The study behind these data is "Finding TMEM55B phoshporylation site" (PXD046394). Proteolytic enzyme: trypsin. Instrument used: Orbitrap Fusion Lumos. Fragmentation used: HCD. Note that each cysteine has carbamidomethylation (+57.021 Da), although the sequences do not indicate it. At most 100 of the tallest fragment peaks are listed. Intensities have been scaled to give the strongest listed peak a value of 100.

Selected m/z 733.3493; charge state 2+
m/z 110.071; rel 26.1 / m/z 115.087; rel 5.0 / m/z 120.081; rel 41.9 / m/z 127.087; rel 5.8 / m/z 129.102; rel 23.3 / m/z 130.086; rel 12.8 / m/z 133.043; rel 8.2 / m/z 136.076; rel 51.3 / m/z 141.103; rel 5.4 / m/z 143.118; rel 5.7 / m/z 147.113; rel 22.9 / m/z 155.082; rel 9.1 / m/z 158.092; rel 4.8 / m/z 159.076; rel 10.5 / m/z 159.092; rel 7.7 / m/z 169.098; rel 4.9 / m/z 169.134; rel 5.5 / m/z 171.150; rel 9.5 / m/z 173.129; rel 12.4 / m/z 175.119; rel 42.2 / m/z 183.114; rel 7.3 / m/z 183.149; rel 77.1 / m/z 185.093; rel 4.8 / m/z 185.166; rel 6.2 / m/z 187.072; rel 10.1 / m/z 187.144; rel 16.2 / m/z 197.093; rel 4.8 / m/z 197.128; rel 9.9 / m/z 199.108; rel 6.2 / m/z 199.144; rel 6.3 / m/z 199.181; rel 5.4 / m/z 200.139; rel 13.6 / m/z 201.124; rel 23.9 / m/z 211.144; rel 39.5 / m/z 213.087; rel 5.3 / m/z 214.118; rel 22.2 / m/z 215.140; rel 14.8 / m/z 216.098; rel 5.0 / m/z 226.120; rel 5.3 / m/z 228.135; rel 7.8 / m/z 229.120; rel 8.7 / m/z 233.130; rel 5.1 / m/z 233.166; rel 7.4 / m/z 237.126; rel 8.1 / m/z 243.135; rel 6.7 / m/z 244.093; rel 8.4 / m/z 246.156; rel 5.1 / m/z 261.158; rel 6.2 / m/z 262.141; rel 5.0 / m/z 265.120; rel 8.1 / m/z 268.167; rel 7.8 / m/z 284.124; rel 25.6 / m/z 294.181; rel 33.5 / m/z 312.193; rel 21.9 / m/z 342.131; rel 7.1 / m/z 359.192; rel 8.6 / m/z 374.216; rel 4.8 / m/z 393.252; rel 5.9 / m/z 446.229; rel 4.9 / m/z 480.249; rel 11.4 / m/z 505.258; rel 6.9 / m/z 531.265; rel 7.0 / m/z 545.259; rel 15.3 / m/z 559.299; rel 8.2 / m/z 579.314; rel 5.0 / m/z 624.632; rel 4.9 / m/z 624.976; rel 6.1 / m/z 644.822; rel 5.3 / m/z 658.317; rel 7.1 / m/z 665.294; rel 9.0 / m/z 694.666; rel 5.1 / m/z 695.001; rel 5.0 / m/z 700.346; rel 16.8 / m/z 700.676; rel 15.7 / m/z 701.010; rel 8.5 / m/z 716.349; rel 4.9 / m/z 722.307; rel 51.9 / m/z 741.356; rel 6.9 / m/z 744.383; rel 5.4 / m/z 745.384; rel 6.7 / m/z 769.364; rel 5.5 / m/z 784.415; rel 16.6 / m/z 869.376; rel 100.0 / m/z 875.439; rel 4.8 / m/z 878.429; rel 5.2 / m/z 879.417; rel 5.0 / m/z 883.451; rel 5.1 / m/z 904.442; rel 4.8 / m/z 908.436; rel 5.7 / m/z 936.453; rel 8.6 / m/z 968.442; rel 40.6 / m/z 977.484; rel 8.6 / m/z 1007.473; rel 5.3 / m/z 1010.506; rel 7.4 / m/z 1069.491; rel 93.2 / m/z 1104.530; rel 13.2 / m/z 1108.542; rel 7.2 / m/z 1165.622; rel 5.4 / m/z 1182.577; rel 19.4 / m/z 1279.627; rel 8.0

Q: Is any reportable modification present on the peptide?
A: No, nothing to report.

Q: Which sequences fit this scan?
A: DAPITVFGCMQAR - 0.99

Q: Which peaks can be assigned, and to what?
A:
120.081 → imm. F
133.043 → imm. C(cam)
158.092 → y1-NH3
159.076 → a2
175.119 → y1
187.072 → b2
246.156 → y2
284.124 → b3
294.181 → int(PIT-H2O)
312.193 → int(PIT)
374.216 → y3
480.249 → b5-H2O
505.258 → y4
579.314 → b6-H2O
722.307 → y6
869.376 → y7
968.442 → y8
1069.491 → y9
1182.577 → y10
1279.627 → y11